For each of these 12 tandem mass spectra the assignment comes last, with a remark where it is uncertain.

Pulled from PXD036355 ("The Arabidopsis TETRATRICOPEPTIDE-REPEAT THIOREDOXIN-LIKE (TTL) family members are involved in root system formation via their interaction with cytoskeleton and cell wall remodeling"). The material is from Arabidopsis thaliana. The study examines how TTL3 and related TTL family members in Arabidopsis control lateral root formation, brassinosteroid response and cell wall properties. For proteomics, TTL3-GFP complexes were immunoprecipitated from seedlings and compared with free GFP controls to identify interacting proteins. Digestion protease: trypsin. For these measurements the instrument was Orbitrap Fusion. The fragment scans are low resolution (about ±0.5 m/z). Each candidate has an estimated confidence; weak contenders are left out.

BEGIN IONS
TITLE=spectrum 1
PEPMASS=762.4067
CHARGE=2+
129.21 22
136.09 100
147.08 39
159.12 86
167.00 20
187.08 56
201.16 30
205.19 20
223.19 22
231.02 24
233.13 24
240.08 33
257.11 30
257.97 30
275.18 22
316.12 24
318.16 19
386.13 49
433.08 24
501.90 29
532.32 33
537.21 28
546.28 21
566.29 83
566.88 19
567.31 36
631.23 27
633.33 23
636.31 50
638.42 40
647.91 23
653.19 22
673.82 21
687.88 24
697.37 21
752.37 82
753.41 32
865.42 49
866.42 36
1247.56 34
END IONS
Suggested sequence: GAVH(+57.02)DVKDVLDSVL [60%] or GAVHD(+57.02)VKDVLDSVL [10%]
Fragment matches under the best match: b6 = 636.31, b5 = 537.21, y4 = 433.08, y2 = 231.02, b2 = 129.21, y5 = 546.28, y3 = 318.16

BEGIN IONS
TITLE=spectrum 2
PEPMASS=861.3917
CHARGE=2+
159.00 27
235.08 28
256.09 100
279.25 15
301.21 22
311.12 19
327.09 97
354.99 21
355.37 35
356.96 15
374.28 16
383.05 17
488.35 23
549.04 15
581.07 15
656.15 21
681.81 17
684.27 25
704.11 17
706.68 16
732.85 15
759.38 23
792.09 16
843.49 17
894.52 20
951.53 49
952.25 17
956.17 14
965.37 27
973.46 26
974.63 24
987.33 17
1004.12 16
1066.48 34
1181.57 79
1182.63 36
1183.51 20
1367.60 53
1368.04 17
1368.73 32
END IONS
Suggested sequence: (+26.02)-GGDVWDDGGAYDNVKK [85%]
Fragment matches: b3 = 256.09, a4 = 327.09, y11 = 1181.57, y12 = 1367.60, y9 = 951.53, y11+i = 1182.63, b4 = 355.37, y10 = 1066.48, imm W = 159.00, y12^2 = 684.27, y4 = 488.35, b6 = 656.15, y8 = 894.52, y3 = 374.28

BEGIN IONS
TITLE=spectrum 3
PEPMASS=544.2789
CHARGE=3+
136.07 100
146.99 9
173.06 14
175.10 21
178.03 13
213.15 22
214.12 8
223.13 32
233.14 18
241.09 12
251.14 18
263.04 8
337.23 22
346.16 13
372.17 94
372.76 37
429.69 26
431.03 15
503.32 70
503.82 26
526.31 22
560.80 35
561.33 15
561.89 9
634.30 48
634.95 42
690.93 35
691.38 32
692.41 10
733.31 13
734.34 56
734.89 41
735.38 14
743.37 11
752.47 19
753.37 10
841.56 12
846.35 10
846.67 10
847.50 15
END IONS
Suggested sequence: YSLFDFN(+0.98)GEILRR [95%]
Fragment matches: imm Y = 136.07, y6^2 = 372.17, y8^2 = 503.32, y12^2 = 734.34, y10^2 = 634.30, y11^2 = 690.93, y9^2 = 560.80, a2 = 223.13, y7^2 = 429.69, y1 = 175.10, b2 = 251.14, b2-18 = 233.14, b3-18 = 346.16, y6 = 743.37

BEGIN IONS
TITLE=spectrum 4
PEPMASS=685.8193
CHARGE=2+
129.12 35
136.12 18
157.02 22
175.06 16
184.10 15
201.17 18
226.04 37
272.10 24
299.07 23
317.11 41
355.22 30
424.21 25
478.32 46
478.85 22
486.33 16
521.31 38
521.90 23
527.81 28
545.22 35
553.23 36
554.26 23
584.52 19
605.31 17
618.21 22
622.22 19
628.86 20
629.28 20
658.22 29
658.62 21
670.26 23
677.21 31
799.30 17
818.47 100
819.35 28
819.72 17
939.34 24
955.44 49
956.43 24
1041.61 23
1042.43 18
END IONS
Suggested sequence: (+57.02)-GSDVHC(+57.02)ILC(+57.02)PR [85%]
Fragment matches: y6 = 818.47, y7 = 955.44, y7^2 = 478.32, b3 = 317.11, b5 = 553.23, y4 = 545.22, parent-18^2 = 677.21, y5 = 658.22, y8^2 = 527.81, y6+i = 819.35, y2 = 272.10, y7+i = 956.43, b8 = 939.34, b3-18 = 299.07, y1-18 = 157.02, y10^2 = 629.28, y1 = 175.06, b2-18 = 184.10

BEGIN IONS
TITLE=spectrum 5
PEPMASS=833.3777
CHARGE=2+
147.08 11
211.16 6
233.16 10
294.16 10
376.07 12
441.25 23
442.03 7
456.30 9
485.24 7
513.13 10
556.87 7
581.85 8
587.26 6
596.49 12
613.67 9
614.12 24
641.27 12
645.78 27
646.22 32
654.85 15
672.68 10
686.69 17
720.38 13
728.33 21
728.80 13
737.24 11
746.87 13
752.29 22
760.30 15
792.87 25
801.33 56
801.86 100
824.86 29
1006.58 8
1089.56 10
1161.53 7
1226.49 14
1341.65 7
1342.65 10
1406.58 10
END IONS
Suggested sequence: YPDHM(+15.99)KQH(+57.02)DFFK [30%] or YPDHM(+15.99)K(+57.02)QHDFFK [25%] or YPDHM(+15.99)KQHD(+57.02)FFK [15%]
Fragment matches under the best match: y9^2 = 646.22, y3 = 441.25, b10^2 = 686.69, a6 or b11^2 = 760.30, b3 = 376.07, y1 = 147.08, y2 = 294.16, b4 = 513.13, a2 = 233.16, y7 = 1006.58, a4 = 485.24

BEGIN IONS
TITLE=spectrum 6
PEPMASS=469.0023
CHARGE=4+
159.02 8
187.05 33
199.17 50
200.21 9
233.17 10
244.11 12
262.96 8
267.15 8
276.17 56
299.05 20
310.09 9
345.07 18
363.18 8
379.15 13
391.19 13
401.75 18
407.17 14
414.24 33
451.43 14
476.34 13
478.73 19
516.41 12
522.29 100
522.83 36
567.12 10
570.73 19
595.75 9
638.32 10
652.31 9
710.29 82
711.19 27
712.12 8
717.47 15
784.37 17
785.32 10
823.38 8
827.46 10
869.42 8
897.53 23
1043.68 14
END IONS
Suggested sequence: YYKDFLSQ(+0.98)GVRPSALK [85%]
Fragment matches: y10^2 = 522.29, y13^2 = 710.29, y8^2 = 414.24, y9^2 = 478.73, b5 = 717.47, y10 = 1043.68, y8 = 827.46, y12^2 = 652.31

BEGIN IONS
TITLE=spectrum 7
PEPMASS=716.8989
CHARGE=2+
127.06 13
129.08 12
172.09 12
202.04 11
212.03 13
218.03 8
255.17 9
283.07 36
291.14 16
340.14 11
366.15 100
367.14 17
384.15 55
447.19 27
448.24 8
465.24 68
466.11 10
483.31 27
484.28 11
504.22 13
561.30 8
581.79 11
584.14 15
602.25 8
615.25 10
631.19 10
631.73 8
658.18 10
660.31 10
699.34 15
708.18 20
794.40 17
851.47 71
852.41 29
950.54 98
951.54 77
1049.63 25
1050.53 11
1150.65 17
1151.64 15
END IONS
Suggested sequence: (+26.02)-AGQTVVGPIHGVSGK [85%]
Fragment matches: b4-18 = 366.15, y10 = 950.54, y9 = 851.47, b5-18 = 465.24, b4 = 384.15, b3 = 283.07, y9+i = 852.41, b5 = 483.31, y5 = 447.19, y11 = 1049.63, parent-18^2 = 708.18, y12 = 1150.65, y8 = 794.40, y3 = 291.14, y12+i = 1151.64, a2 = 127.06, y1-18 = 129.08, b5+i = 484.28, y11+i = 1050.53, y7-18^2 = 340.14, a3 = 255.17, y5+i = 448.24

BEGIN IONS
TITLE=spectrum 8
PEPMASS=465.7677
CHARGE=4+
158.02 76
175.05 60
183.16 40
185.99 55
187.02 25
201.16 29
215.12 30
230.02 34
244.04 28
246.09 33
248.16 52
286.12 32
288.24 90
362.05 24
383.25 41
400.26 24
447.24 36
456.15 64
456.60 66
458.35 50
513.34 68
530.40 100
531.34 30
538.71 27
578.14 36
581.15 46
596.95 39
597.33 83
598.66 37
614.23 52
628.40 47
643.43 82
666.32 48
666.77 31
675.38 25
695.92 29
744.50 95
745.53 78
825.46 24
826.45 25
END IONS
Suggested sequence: AGDLLH(+57.02)KFGVHVAPITK [55%] or AGDLLHK(+57.02)FGVHVAPITK [15%]
Fragment matches under the best match: y16^3 = 597.33, y2 = 248.16, y4 = 458.35, b12^2 = 666.32, y6 = 628.40, y15^3 = 578.14, y12^2 = 695.92, b3 = 244.04, b15^3 = 538.71

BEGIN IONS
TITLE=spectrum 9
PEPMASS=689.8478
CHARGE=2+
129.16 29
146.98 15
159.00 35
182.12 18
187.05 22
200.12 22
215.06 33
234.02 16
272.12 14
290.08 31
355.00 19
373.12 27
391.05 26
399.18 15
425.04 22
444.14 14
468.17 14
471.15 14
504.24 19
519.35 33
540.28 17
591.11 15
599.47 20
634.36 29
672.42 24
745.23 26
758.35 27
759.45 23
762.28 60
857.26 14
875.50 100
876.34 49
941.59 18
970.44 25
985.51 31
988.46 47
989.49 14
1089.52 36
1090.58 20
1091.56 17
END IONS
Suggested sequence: TTSTMIALTTTTH [45%]
Fragment matches: y9 = 988.46, y10 = 1089.52, b3 = 290.08, b4-18 = 373.12, b4 = 391.05, y9-18 = 970.44, y10+i = 1090.58, b5-18 = 504.24, b3-18 = 272.12, y8 = 857.26, y9+i = 989.49

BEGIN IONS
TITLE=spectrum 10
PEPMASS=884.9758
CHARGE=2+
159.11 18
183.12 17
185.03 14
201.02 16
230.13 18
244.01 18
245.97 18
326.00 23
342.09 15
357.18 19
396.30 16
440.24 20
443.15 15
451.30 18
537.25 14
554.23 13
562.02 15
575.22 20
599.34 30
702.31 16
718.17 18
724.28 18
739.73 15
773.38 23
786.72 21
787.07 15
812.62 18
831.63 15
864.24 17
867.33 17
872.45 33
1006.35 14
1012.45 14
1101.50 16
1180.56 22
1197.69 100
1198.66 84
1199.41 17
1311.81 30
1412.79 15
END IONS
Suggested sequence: LDQTNPEVVSVLNNVK [90%]
Fragment matches: y11 = 1197.69, y11+i = 1198.66, y8 = 872.45, y12 = 1311.81, y11^2 = 599.34, y7 = 773.38, y11-17 = 1180.56, b4-18 = 440.24, b3 = 357.18, a2 = 201.02, y3-18 = 342.09, y13 = 1412.79, b5-18 = 554.23

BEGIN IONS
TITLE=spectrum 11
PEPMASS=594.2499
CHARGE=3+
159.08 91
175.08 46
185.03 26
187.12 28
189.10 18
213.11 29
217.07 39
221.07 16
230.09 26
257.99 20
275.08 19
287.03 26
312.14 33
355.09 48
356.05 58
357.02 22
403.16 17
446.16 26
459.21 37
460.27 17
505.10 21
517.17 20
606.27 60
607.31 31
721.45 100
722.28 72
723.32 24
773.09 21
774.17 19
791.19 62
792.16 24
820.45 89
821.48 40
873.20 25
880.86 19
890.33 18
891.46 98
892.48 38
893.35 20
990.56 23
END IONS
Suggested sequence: C(+57.02)NNDN(+0.98)GDVAVDFFHR [50%] or C(+57.02)NN(+0.98)DNGDVAVDFFHR [45%]
Fragment matches under the best match: y5 = 721.45, y7 = 891.46, y6 = 820.45, b7 = 791.19, y4 = 606.27, y1 = 175.08, y6+i = 821.48, y7+i = 892.48, y3 = 459.21, y2 = 312.14, y4+i = 607.31, y3^2 = 230.09, b8-17 = 873.20, b7+i = 792.16, y8 = 990.56, b2-17 = 257.99, b2 = 275.08, b8 = 890.33

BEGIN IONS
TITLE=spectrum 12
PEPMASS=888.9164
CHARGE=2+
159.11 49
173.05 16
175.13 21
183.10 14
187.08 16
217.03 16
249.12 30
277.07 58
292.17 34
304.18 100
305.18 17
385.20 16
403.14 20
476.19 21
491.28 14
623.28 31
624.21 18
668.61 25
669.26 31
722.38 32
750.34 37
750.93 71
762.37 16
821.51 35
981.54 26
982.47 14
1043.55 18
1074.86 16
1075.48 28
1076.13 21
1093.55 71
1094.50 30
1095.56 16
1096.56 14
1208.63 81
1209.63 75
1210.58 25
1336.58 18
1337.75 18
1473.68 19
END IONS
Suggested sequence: FEYKN(+0.98)GSQVVFGDER with an M+1 precursor [90%]
Fragment matches: y2 = 304.18, y11 = 1208.63, y11+i = 1209.63, y10 = 1093.55, b2 = 277.07, y13^2 = 750.34, y7 = 821.51, y6 = 722.38, y12^2 = 669.26, y5 = 623.28, a2 = 249.12, y10+i = 1094.50, y10-18 = 1075.48, y1 = 175.13, y4 = 476.19, y12 = 1336.58, y12+i = 1337.75